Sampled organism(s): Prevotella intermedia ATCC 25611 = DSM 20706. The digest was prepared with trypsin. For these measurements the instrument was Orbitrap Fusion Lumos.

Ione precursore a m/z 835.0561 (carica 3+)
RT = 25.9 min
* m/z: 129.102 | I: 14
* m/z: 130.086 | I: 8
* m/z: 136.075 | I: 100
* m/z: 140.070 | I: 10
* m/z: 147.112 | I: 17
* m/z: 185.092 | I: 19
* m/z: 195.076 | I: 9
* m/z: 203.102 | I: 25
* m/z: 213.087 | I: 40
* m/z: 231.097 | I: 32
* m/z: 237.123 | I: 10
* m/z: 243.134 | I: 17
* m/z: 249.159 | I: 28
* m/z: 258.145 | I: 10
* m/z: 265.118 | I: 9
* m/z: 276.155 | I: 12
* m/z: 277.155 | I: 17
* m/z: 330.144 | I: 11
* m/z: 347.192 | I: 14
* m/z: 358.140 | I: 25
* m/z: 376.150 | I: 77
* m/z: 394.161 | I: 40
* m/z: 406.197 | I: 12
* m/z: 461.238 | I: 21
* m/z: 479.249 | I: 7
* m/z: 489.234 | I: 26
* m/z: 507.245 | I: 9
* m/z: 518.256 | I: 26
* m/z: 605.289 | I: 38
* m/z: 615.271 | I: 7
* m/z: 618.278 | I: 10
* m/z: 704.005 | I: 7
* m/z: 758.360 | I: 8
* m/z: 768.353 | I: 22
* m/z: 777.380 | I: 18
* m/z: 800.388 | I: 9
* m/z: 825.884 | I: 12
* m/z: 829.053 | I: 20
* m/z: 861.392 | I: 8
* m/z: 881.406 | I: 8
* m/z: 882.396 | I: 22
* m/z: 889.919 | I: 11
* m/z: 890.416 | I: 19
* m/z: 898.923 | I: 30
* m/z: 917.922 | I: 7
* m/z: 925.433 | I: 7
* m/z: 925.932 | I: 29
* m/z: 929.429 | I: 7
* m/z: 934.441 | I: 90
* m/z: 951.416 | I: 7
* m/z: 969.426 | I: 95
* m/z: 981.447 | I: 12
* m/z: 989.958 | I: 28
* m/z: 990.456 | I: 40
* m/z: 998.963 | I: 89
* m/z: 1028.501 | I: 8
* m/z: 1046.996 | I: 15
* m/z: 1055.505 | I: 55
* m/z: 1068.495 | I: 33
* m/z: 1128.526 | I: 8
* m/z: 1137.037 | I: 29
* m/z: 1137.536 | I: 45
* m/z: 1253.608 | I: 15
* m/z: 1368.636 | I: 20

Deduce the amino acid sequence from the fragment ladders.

Given a precursor m/z of 835.0561 and a charge of 3+, the neutral mass equals 2502.146 Da.

Beginning at water plus a proton (19.018), read the y ions from the C-terminus:
y1 147.112: +128.094 = K
y2 276.155: +129.043 = E
y3 347.192: +71.037 = A
y4 461.238: +114.046 = N
y5 518.256: +57.018 = G
y6 605.289: +87.033 = S
y7 768.353: +163.064 = Y
y8 882.396: +114.043 = N
y9 969.426: +87.030 = S
y10 1068.495: +99.069 = V
y11 1253.608: +185.113 = K(+57.02)
y12 1368.636: +115.028 = D
Remainder from the last y ion to MH+: 1134.52 = residues not identified by this step

The b-ion series, read from the N-terminus, with a start of 1.007 (one proton):
b2 231.097: +230.090 = a gap that may be E + T, or M + V (this step gives no order)
b3 394.161: +163.064 = Y
b4 507.245: +113.084 = L/I

Between the cleavages of b 507.245 and y 1368.636, by the precursor mass: 628.28 = residues not identified by this step

These singly charged ions give only part of the sequence: [230.090 Da]YL[628.28 Da]DK(+57.02)VSNYSGNAEK. Mass does not tell L from I, so L stands for either.

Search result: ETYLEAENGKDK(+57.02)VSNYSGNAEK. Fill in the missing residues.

- ET: calculated 230.090, observed 230.090
- EAENGK: calculated 628.282, observed 628.28
Peptide mass: 2502.151 Da (calculated).

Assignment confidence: 90%
Fragment assignments: 136.075 = Y immonium, 969.426 = y9, 934.441 = y17++, 998.963 = y18++, 376.150 = b3-H2O, 1055.505 = y19++, 1137.536 = y20++ M+1, 990.456 = y18-NH3++, 213.087 = b2-H2O, 394.161 = b3, 605.289 = y6, 1068.495 = y10, 231.097 = b2, 898.923 = y16++, 1137.037 = y20++, 925.932 = y17-NH3++, 249.159 = int. YL-CO, 989.958 = y18-H2O++, 518.256 = y5, 489.234 = b4-H2O, 203.102 = a2, 882.396 = y8, 768.353 = y7, 461.238 = y4, 829.053 = p-H2O+++, 1368.636 = y12, 890.416 = y16-NH3++, 777.380 = y14++, 243.134 = int. LE, 147.112 = y1, 277.155 = int. YL, 1253.608 = y11, 1046.996 = y19-NH3++, 129.102 = y1-H2O, 347.192 = y3, 406.197 = int. YLE, 825.884 = y15-NH3++, 276.155 = y2, 889.919 = y16-H2O++, 258.145 = y2-H2O, 237.123 = int. TY-CO, 618.278 = b5-H2O, 507.245 = b4, 265.118 = int. TY, 130.086 = y1-NH3, 758.360 = y20+++, 1128.526 = y20-NH3++, 925.433 = y17-H2O++, 951.416 = y9-H2O, 704.005 = y19+++, 479.249 = a4